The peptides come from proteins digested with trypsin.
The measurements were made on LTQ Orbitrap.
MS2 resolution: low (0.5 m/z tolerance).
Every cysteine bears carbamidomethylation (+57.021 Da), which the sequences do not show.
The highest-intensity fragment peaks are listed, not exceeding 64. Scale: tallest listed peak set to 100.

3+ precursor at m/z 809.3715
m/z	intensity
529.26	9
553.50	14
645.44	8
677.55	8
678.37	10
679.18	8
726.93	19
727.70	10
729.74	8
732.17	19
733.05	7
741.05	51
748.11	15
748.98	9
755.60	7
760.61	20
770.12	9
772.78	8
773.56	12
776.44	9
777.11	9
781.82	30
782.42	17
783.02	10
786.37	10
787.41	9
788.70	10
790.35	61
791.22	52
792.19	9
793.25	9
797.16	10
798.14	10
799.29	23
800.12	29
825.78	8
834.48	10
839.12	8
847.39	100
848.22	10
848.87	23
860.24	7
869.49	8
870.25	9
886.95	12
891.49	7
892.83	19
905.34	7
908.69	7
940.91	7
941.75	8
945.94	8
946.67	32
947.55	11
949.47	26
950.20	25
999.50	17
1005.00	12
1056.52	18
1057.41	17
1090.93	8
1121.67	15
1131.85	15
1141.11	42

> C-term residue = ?
Lysine, i.e. K.

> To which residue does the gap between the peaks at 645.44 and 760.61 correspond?
They sit 115.17 apart, and that matches aspartate (D) (residue mass 115.03).

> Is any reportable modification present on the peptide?
Yes, it carries oxidation on M10.

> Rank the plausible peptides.
ANEDVCQDCM(+15.99)KLVSDVQTAVK
Confidence in the match: high, 99%

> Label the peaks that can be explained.
529.26 [b5] | 645.44 [y6] | 741.05 [b12(2+)] | 748.11 [y13(2+) or y19(3+)] | 760.61 [y7] | 790.35 [b13(2+)] | 847.39 [y8] | 848.22 [y8+i] | 869.49 [y15(2+)] | 891.49 [b15(2+)] | 946.67 [y9] | 947.55 [y9+i] | 949.47 [y16(2+)] | 1005.00 [b17(2+)] | 1056.52 [y18(2+)] | 1090.93 [b19(2+)]

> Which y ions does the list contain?
y6, y7, y8, y9, y15, y16 and y18.

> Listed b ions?
b5, b12, b13, b15, b17 and b19.